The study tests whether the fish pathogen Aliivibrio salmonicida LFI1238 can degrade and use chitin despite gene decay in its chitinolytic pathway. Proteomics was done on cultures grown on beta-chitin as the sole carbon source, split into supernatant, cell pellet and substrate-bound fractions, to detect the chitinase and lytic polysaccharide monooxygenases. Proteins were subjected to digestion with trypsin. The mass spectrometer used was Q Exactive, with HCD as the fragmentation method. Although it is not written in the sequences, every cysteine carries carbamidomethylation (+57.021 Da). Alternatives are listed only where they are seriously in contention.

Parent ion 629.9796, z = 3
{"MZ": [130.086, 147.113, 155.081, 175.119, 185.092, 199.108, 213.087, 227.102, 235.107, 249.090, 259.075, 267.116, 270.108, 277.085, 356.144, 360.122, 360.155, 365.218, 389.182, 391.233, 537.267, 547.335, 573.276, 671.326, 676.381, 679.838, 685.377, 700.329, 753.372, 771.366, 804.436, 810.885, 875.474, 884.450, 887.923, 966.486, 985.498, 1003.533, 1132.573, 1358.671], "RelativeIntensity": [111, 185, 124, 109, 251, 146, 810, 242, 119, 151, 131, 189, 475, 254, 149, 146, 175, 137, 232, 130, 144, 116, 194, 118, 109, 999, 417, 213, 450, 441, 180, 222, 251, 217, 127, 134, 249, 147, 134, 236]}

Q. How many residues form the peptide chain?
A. It contains 16 residues.

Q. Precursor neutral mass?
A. 1886.917 Da = 3 × (m/z − 1.00728).

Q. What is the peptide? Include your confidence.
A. LGPDFPEEQAQERPFK, firm

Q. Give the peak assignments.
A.
y1	147.113
y3	391.233
y4	547.335
y5	676.381
y6	804.436
y7	875.474
y8	1003.533
y9	1132.573
y11	1358.671
y11++	679.838
y12++	753.372
y13++	810.885
y14+++	573.276
y15++	887.923
y1-NH3	130.086
y11-NH3++	671.326
int GPD	270.108
int PEE	356.144
int PDF	360.155